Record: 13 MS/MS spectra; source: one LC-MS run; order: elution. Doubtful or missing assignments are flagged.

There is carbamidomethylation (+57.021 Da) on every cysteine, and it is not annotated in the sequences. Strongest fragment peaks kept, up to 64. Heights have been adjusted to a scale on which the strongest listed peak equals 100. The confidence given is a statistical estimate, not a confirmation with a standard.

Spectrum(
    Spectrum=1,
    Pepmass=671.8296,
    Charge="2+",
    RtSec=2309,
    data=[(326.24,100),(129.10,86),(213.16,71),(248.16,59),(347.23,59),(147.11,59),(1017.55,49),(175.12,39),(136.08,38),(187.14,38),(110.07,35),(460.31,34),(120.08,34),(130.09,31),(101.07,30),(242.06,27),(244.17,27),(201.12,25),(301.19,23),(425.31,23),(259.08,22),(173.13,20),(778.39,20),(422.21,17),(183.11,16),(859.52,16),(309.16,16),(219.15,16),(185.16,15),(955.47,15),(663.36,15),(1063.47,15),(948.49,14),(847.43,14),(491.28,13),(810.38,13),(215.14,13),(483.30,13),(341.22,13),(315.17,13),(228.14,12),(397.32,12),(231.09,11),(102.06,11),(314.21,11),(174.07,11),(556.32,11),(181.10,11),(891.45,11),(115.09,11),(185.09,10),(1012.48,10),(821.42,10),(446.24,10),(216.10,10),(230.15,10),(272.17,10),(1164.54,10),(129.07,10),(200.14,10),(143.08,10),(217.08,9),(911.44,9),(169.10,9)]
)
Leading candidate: ISETTM[+15.9949]LQSGMK as its M+1 isotope
Estimated confidence: probable
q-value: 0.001
Protein: Afadin (AFDN, P55196)
Residues whose order the peaks leave open: I1-S2, L7-Q8, S9-M11
Assignments:
- immonium Q, 101.07
- immonium E, 102.06
- y1-H2O+, 129.10
- y1-NH3+, 130.09
- y1+, 147.11
- a2+, 173.13
- b2-H2O+, 183.11
- b2+, 201.12
- y4+, 422.21
- y6+, 663.36
- y7+, 810.38
- y8-CH4SO+, 847.43
- y8+, 911.44
- y9+, 1012.48

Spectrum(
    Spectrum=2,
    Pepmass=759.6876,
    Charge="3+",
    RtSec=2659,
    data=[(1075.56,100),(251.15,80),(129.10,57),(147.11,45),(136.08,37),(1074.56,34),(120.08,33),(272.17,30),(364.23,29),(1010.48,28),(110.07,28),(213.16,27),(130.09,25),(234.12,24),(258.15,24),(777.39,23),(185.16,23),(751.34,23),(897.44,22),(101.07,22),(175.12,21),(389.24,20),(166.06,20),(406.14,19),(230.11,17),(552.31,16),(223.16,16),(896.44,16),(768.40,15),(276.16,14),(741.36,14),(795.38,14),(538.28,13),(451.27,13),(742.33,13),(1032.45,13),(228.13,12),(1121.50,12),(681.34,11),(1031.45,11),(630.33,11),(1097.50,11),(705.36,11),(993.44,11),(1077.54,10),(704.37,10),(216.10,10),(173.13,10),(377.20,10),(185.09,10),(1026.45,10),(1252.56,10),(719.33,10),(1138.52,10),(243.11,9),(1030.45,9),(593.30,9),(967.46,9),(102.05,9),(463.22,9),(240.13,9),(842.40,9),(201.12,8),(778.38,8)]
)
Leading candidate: LHISPS[+27.9949]NM[+15.9949]TNQNTNEYLEK
Estimated confidence: favoured
Close rivals: LHIS[+27.9949]PSNM[+15.9949]TNQNTNEYLEK, outside chance
These differ only in where the modification sits.
Protein: Histone deacetylase 1 (HDAC1, Q13547)
Assignments for the first candidate:
- immonium Q, 101.07
- immonium E, 102.05
- immonium H, 110.07
- y1-H2O+, 129.10
- y1-NH3+, 130.09
- immonium Y, 136.08
- y1+, 147.11
- a2+, 223.16
- b2+, 251.15
- y2-H2O+, 258.15
- y2+, 276.16
- b3+, 364.23
- y3+, 389.24
- b4+, 451.27
- y4+, 552.31
- y5+, 681.34
- y12-NH3++, 742.33
- b7+, 777.39
- y6+, 795.38
- y7+, 896.44
- y8-NH3+, 993.44
- y8+, 1010.48
- b10-H2O+, 1121.50
- y9+, 1138.52
- y10+, 1252.56

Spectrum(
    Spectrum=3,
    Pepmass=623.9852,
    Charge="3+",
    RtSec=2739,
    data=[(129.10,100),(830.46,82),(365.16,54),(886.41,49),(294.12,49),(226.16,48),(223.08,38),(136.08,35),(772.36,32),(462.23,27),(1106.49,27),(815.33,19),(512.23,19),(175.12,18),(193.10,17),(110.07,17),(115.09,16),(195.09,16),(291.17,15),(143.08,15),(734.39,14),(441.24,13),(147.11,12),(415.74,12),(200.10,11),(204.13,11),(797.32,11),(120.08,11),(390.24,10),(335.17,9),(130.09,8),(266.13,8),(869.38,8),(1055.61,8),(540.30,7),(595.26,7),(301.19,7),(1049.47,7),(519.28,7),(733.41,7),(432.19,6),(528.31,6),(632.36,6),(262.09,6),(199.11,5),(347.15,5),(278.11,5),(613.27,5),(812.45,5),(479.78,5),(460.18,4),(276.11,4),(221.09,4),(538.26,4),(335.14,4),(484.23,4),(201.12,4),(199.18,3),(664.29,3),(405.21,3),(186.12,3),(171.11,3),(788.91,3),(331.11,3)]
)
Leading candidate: [+27.9949]-GHAAFTSDPKPTIEVSGK
Estimated confidence: probable
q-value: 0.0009
Protein: Glutathione reductase, mitochondrial (GSR, P00390)
Residues whose order the peaks leave open: G1-H2, S7-D8
Assignments:
- immonium H, 110.07
- int AA-CO, 115.09
- immonium F, 120.08
- y1-H2O+, 129.10
- y1-NH3+, 130.09
- int AA, 143.08
- y1+, 147.11
- int PT-CO, 171.11
- y2-H2O+, 186.12
- a2+, 195.09
- int PT, 199.11
- y2+, 204.13
- b2+, 223.08
- int PK, 226.16
- a3+, 266.13
- b3-H2O+, 276.11
- y3+, 291.17
- b3+, 294.12
- b4-H2O+, 347.15
- b4+, 365.16
- y4+, 390.24
- y8++, 415.74
- int PTIE, 441.24
- y9++, 479.78
- a5+, 484.23
- b5+, 512.23
- y5+, 519.28
- y10++, 528.31
- int PTIEV, 540.30
- b6-H2O+, 595.26
- b6+, 613.27
- y6+, 632.36
- y7+, 733.41
- y15++, 788.91
- b8-H2O+, 797.32
- y8-H2O+, 812.45
- b8+, 815.33
- y8+, 830.46
- y10+, 1055.61

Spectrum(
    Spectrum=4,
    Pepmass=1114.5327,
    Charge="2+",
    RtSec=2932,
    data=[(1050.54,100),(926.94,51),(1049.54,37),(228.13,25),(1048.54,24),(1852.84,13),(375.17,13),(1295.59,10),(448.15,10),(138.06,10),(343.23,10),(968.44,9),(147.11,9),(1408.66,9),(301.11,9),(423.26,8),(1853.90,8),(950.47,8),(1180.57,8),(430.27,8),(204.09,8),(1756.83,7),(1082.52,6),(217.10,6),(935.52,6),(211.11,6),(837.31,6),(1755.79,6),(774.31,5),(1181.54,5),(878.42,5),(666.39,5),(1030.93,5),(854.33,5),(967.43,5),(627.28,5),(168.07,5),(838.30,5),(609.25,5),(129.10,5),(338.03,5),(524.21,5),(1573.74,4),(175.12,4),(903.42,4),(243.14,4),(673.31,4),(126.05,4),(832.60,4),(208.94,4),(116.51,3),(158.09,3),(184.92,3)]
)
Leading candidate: VQM[+15.9949]PPSYLDTESTSGTSSPVK as its M+1 isotope
Estimated confidence: secure
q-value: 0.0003
Protein: Protein DOP1B (DOP1B, Q9Y3R5)
Residues whose order the peaks leave open: V1-Q2, P5-L8, T10-E11, S12-S17, P19-V20
Assignments:
- y1-H2O+, 129.10
- y1+, 147.11
- b2-NH3+, 211.11
- b2+, 228.13
- y3+, 343.23
- b3+, 375.17
- y4+, 430.27
- int PPSYLD, 673.31
- y17++, 878.42
- y18++, 926.94
- y10+, 950.47
- y12+, 1180.57
- y13+, 1295.59

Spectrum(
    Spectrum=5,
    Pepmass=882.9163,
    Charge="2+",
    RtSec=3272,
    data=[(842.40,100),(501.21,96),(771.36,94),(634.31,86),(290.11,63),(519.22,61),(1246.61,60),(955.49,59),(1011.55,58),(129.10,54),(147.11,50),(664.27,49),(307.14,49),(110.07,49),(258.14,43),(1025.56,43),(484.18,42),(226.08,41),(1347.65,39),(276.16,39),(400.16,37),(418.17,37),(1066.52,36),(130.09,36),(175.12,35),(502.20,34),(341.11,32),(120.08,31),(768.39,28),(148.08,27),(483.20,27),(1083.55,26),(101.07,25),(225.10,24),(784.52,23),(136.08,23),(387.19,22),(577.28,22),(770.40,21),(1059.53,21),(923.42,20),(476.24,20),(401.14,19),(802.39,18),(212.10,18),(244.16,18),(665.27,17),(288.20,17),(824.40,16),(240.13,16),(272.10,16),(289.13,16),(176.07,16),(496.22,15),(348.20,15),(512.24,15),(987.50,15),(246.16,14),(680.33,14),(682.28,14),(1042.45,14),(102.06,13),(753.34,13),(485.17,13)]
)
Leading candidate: [+27.9949]-FNQTYQLAHGTAEEK
Estimated confidence: probable
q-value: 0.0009
Protein: Tubulin--tyrosine ligase-like protein 12 (TTLL12, Q14166)
Residues whose order the peaks leave open: A12-E13
Assignments:
- immonium Q, 101.07
- immonium E, 102.06
- immonium H, 110.07
- immonium F, 120.08
- y1-H2O+, 129.10
- y1-NH3+, 130.09
- immonium Y, 136.08
- y1+, 147.11
- a1+, 148.08
- b1+, 176.07
- y2-H2O+, 258.14
- b2-H2O+, 272.10
- y2+, 276.16
- b2+, 290.11
- y3-H2O+, 387.19
- b3-H2O+, 400.16
- b3-NH3+, 401.14
- b3+, 418.17
- y4+, 476.24
- b4-H2O+, 501.21
- b4-NH3+, 502.20
- b4+, 519.22
- y5+, 577.28
- y6+, 634.31
- b5-H2O+, 664.27
- b5+, 682.28
- y7+, 771.36
- y8-H2O+, 824.40
- y8+, 842.40
- b7+, 923.42
- y9+, 955.49
- y10-NH3+, 1066.52
- y10+, 1083.55
- y11+, 1246.61
- y12+, 1347.65

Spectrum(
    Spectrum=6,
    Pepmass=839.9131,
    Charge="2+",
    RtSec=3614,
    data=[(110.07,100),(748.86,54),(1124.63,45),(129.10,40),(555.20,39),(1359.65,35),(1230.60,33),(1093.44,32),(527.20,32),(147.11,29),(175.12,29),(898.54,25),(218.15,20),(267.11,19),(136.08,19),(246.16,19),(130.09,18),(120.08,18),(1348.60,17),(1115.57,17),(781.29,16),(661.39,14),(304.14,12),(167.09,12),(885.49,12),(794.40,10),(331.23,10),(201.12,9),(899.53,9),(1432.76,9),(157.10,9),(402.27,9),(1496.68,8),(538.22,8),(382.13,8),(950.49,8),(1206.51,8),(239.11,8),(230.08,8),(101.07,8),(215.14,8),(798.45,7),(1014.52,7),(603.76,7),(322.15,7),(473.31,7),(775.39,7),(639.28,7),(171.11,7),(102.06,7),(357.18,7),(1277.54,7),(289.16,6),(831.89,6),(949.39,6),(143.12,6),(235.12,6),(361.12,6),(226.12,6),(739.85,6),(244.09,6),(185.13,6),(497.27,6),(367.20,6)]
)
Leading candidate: [+27.9949]-SNMGHPEPASGLAALAK
Estimated confidence: uncertain
Close rivals: S[+27.9949]NMGHPEPASGLAALAK, outside chance
These differ only in where the modification sits.
Protein: Fatty acid synthase (FASN, P49327)
Assignments for the first candidate:
- immonium E, 102.06
- immonium H, 110.07
- y1-H2O+, 129.10
- y1-NH3+, 130.09
- int GL-CO, 143.12
- y1+, 147.11
- int GL, 171.11
- int LA, 185.13
- y2-NH3+, 201.12
- y2+, 218.15
- b2+, 230.08
- int HP, 235.12
- y3+, 331.23
- b3+, 361.12
- y4+, 402.27
- y5+, 473.31
- int PASGLA, 497.27
- a5+, 527.20
- b11-H2O++, 538.22
- b5+, 555.20
- b12++, 603.76
- b13++, 639.28
- b7+, 781.29
- y10+, 898.54
- b9+, 949.39
- b11+, 1093.44
- y12+, 1124.63
- b12+, 1206.51
- b13+, 1277.54
- b14+, 1348.60

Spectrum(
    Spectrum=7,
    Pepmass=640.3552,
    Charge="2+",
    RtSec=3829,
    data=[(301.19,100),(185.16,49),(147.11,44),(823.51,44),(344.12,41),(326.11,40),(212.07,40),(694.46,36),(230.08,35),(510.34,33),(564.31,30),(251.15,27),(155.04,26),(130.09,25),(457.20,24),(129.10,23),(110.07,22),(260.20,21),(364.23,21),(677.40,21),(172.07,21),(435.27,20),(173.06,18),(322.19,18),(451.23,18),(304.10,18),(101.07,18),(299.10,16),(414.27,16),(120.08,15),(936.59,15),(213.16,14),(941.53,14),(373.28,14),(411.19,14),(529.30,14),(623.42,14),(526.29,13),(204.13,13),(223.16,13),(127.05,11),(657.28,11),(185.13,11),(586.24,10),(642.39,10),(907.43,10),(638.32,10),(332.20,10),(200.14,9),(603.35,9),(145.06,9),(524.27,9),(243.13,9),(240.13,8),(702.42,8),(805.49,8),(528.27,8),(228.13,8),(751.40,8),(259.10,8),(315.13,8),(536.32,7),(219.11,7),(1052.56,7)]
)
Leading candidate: [+27.9949]-GSGNLEAIHIIK
Estimated confidence: probable
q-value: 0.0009
Protein: T-complex protein 1 subunit beta (CCT2, P78371)
Residues whose order the peaks leave open: G1-S2
Assignments:
- immonium H, 110.07
- y1-H2O+, 129.10
- y1-NH3+, 130.09
- a2+, 145.06
- y1+, 147.11
- b2-H2O+, 155.04
- int GN, 172.07
- b2+, 173.06
- int AI, 185.13
- int NL-CO, 200.14
- b3-H2O+, 212.07
- int IH-CO, 223.16
- int NL, 228.13
- b3+, 230.08
- int LE, 243.13
- int IH, 251.15
- int SGN, 259.10
- y2+, 260.20
- int AIH, 322.19
- b4-H2O+, 326.11
- b4+, 344.12
- int IHI, 364.23
- y3+, 373.28
- int AIHI, 435.27
- int EAIH, 451.23
- b5+, 457.20
- y4+, 510.34
- b6+, 586.24
- y5+, 623.42
- b7+, 657.28
- y6+, 694.46
- y7-H2O+, 805.49
- y7+, 823.51
- b9+, 907.43
- y8+, 936.59

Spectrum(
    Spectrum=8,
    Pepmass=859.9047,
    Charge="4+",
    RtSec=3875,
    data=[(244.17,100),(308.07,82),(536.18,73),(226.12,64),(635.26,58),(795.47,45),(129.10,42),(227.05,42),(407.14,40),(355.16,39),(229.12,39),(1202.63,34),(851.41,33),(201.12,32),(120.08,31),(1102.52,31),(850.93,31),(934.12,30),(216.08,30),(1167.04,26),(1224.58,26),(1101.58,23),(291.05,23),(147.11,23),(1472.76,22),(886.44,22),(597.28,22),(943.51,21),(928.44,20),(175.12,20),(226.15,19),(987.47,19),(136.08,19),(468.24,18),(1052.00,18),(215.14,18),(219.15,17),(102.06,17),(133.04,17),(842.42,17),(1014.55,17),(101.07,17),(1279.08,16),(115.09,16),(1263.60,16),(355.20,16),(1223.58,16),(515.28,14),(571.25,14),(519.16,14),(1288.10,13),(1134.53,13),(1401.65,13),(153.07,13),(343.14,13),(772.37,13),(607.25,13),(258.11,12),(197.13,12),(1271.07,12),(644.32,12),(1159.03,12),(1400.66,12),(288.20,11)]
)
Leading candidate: CM[+15.9949]VEVPQELETSTGHSLEKEFTNQEAAEPK as its M+2 isotope
Estimated confidence: secure
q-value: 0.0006
Protein: Leucine-rich repeat flightless-interacting protein 1 (LRRFIP1, Q32MZ4)
Residues whose order the peaks leave open: C1-M2, P6-Q7, S12-K19, A26-E28
Assignments:
- immonium Q, 101.07
- immonium E, 102.06
- immonium F, 120.08
- y1-H2O+, 129.10
- a1+, 133.04
- y1+, 147.11
- int VP, 197.13
- int SL, 201.12
- int PQ, 226.12
- y2-H2O+, 226.15
- int VE, 229.12
- y2+, 244.17
- int QE, 258.11
- b2+, 308.07
- b3-CH4SO+, 343.14
- int PQE, 355.16
- y3-H2O+, 355.20
- b3+, 407.14
- int PQEL, 468.24
- y5+, 515.28
- b4+, 536.18
- b5-CH4SO+, 571.25
- a5+, 607.25
- b5+, 635.26
- y6+, 644.32
- y7+, 772.37
- y8+, 886.44
- y25+++, 934.12
- y9+, 987.47
- y19++, 1052.00
- y20++, 1102.52
- y10+, 1134.53
- y21++, 1167.04
- y22++, 1223.58
- b21++, 1224.58
- y11+, 1263.60
- y23-H2O++, 1279.08
- y23++, 1288.10
- y25++, 1400.66

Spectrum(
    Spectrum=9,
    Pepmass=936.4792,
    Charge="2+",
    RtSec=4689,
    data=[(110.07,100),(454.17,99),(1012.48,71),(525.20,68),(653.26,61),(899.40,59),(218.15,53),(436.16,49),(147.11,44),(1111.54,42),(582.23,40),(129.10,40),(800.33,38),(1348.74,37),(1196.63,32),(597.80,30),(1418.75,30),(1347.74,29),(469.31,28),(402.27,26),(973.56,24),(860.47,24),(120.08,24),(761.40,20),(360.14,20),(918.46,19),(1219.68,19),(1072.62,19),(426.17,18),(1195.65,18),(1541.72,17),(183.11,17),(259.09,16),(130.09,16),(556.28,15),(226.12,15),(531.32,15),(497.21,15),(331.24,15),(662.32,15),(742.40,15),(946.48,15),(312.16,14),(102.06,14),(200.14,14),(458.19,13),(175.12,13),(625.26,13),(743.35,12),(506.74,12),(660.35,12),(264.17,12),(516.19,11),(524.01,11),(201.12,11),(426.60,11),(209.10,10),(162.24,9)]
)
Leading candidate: [+27.9949]-NSSHAGAFVIVTEEAIAK
Estimated confidence: probable
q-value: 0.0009
Protein: Alanine--tRNA ligase, cytoplasmic (AARS1, P49588)
Residues whose order the peaks leave open: N1-H4
Assignments:
- immonium E, 102.06
- immonium H, 110.07
- immonium F, 120.08
- y1-H2O+, 129.10
- y1-NH3+, 130.09
- y1+, 147.11
- y2-H2O+, 200.14
- y2-NH3+, 201.12
- int HA, 209.10
- y2+, 218.15
- int EE, 259.09
- y3+, 331.24
- int TEE, 360.14
- y4+, 402.27
- a4+, 426.17
- b4-H2O+, 436.16
- b4+, 454.17
- a5+, 497.21
- b10++, 506.74
- b5+, 525.20
- y5+, 531.32
- b11++, 556.28
- b6+, 582.23
- b12-H2O++, 597.80
- b7+, 653.26
- y6+, 660.35
- b13-H2O++, 662.32
- y7+, 761.40
- b8+, 800.33
- y8+, 860.47
- b9+, 899.40
- y9+, 973.56
- b10+, 1012.48
- y10+, 1072.62
- b11+, 1111.54
- y11+, 1219.68
- y13+, 1347.74
- y13+ isotope, 1348.74
- b15+, 1541.72

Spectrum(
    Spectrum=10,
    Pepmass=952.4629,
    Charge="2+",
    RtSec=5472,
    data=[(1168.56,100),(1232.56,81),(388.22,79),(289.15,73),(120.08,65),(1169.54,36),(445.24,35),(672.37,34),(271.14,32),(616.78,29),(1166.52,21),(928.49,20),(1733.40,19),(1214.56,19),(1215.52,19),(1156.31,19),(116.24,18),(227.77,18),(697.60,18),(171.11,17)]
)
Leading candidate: [+27.9949]-LFVGNLPPDITEEEM[+15.9949]R
Estimated confidence: uncertain
Assignments:
- immonium F, 120.08
- int VGN, 271.14
- b2+, 289.15
- b3+, 388.22
- b4+, 445.24
- y10++, 616.78
- b6+, 672.37
- y10-CH4SO+, 1168.56
- y10-NH3+, 1215.52
- y10+, 1232.56

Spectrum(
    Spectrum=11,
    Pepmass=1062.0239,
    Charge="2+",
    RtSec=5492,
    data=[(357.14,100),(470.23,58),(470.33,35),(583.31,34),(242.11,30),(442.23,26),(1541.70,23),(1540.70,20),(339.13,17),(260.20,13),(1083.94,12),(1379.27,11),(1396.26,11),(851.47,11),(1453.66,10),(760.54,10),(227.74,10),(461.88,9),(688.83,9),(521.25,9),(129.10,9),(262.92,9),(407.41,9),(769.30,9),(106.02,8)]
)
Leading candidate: [+27.9949]-NVDLLSDMVQEHDEPILK
Estimated confidence: uncertain
Assignments:
- y1-H2O+, 129.10
- b2+, 242.11
- y2+, 260.20
- b3-H2O+, 339.13
- b3+, 357.14
- a4+, 442.23
- b4+, 470.23
- y4+, 470.33
- b5+, 583.31
- y7+, 851.47

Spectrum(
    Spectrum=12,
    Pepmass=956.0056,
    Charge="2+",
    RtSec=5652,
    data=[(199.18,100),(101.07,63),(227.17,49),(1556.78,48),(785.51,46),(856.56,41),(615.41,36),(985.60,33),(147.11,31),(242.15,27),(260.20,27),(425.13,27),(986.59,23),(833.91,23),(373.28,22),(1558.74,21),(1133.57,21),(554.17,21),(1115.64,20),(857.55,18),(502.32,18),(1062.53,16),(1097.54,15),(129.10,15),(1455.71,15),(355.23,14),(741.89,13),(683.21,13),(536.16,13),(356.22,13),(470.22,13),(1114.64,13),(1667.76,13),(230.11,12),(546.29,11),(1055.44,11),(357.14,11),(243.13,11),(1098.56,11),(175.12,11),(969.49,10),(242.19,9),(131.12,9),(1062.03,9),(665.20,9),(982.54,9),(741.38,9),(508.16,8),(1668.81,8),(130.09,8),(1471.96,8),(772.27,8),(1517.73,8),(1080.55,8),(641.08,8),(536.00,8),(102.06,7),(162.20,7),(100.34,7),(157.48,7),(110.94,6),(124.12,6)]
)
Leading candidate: LLQTD[-18.0106]DEEEAGLLELLK
Estimated confidence: uncertain
Close rivals: LLQTDD[-18.0106]EEEAGLLELLK, uncertain; LLQTDDE[-18.0106]EEAGLLELLK, outside chance
These differ only in where the modification sits.
Protein: Exportin-2 (CSE1L, P55060)
Assignments for the first candidate:
- immonium Q, 101.07
- immonium E, 102.06
- y1-H2O+, 129.10
- y1-NH3+, 130.09
- y1+, 147.11
- a2+, 199.18
- b2+, 227.17
- int QT, 230.11
- int LQ, 242.15
- y2-H2O+, 242.19
- int LE, 243.13
- y2+, 260.20
- b3+, 355.23
- int LLE, 356.22
- y3+, 373.28
- y4+, 502.32
- y5+, 615.41
- y7+, 785.51
- y15-H2O++, 833.91
- y8+, 856.56
- y9+, 985.60
- b9+, 1055.44
- y10+, 1114.64
- y13+, 1455.71
- y14+, 1556.78

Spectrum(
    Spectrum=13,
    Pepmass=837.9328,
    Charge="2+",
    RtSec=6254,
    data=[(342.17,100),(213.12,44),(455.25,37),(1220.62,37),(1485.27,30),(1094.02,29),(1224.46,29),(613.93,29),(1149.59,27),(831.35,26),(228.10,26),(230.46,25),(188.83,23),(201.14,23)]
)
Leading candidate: [+27.9949]-AIELATTLDESLTNR
Estimated confidence: uncertain
Assignments:
- b2+, 213.12
- b3+, 342.17
- b4+, 455.25
- y10+, 1149.59
- y11+, 1220.62

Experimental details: Sample from Homo sapiens. The sample: strain: VCaP; material: prostate cancer cell line. The protein sample was treated with trypsin for digestion. These are HCD spectra acquired on Q Exactive Plus.